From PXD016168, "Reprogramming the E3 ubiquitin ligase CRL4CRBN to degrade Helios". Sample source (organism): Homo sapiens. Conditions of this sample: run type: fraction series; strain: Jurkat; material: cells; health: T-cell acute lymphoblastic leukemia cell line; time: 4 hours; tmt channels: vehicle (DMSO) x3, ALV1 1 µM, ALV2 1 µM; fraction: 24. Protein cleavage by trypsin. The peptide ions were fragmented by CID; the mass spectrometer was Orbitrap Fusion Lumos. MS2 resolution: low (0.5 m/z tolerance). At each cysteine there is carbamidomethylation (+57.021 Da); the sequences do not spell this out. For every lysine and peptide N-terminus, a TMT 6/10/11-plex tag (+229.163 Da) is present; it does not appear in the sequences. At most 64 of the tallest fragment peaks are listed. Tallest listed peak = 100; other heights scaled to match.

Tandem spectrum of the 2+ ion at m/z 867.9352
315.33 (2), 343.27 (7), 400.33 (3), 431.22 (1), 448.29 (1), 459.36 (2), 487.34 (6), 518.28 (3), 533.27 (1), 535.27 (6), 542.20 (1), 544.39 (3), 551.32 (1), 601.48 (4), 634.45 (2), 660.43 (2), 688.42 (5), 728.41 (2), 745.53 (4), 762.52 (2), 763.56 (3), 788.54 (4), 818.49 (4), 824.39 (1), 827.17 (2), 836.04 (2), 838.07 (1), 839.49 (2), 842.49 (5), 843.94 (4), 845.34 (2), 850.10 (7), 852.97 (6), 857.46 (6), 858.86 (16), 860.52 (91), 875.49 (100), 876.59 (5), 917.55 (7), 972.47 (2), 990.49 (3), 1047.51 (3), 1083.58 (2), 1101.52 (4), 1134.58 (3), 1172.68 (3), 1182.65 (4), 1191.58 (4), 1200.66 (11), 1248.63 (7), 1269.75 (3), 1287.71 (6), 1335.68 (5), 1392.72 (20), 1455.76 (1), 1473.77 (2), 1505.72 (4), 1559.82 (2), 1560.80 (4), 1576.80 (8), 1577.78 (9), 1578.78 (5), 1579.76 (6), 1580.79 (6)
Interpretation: LGSGGSGDGPSVSWSR
Chance of being right: 99%
PTMs: only the fixed ones | Monoisotopic mass: 1733.8536 Da | Error: +1.3 ppm | Share of listed intensity explained: 82% | Backbone bonds with an ion: 14 of 15 | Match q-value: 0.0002 | From protein: Centrosomal protein CCDC61 (CCDC61, Q9Y6R9) | Location: 371-386 | Species: Homo sapiens | Observed mass: 1733.856 Da
Ion assignments:
- a1, 315.33
- b1, 343.27
- b2, 400.33
- y3, 448.29
- a3, 459.36
- b3, 487.34
- y4-NH3, 518.28
- y4, 535.27
- b4, 544.39
- b5, 601.48
- y5, 634.45
- a6, 660.43
- b6, 688.42
- b7, 745.53
- y7, 818.49
- b8-H2O, 842.49
- y8-H2O, 857.46
- prec-H2O 2+, 858.86
- b8, 860.52
- y8, 875.49
- y8 isotope, 876.59
- b9, 917.55
- y9-H2O, 972.47
- y9, 990.49
- y10, 1047.51
- b11-H2O, 1083.58
- b11, 1101.52
- y11, 1134.58
- a12, 1172.68
- b12-H2O, 1182.65
- y12, 1191.58
- b12, 1200.66
- y13, 1248.63
- b13-H2O, 1269.75
- b13, 1287.71
- y14, 1335.68
- y15, 1392.72
- b14-H2O, 1455.76
- b14, 1473.77
- b15, 1560.80